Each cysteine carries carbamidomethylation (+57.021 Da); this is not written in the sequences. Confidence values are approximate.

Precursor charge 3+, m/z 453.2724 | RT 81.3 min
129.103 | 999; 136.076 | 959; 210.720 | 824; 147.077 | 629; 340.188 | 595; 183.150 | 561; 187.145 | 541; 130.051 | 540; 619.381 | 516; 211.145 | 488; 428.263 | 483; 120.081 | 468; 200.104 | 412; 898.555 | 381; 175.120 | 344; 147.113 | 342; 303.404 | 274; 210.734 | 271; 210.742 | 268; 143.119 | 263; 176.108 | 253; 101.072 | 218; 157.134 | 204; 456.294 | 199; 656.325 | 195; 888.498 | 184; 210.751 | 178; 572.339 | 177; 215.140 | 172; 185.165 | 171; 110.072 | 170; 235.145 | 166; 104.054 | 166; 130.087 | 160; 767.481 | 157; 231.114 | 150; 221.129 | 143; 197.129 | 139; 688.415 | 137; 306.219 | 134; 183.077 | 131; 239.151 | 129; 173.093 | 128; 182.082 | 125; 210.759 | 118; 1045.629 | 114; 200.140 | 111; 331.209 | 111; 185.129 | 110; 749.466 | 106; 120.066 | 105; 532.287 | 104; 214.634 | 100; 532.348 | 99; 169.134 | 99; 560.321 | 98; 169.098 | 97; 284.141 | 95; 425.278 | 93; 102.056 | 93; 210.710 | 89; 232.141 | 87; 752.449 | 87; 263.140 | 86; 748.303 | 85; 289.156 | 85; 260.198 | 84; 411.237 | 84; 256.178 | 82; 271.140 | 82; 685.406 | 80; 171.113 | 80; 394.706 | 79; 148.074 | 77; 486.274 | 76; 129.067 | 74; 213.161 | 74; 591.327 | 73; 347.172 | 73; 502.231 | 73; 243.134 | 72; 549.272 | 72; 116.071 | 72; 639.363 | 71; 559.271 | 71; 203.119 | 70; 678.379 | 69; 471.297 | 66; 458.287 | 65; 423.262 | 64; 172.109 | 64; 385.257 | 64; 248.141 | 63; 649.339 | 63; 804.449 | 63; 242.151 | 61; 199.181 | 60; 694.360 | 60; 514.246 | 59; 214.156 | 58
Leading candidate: IAQFPIKHYIK, firm, 99%
Mods: none | Molecular formula: C67H104N16O14 | Calculated monoisotopic mass: 1356.7918 Da | Error: +2.6 ppm | Share of listed intensity explained: 24% | Bond coverage: 8 of 10 | Protein match: Reduction of Rh1, isoform A (roh, Q0E8X7) | Position in protein: 25-35 | Taxon: Drosophila melanogaster | Neutral mass: 1356.795 Da | Stretches of unproven order: I1-A2, P5-I6
What each peak is: [(101.072, "imm. Q"), (110.072, "imm. H"), (120.081, "imm. F"), (129.103, "y(1)-H2O"), (130.087, "y(1)-NH3"), (136.076, "imm. Y"), (147.113, "y(1)"), (157.134, "a(2)"), (185.129, "b(2)"), (260.198, "y(2)"), (423.262, "y(3)"), (560.321, "y(4)"), (688.415, "y(5)"), (898.555, "y(7)"), (1045.629, "y(8)")]

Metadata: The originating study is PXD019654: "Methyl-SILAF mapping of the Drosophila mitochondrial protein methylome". The sample is from Drosophila melanogaster. Protein digestion was performed with trypsin. Peptides were fragmented with HCD.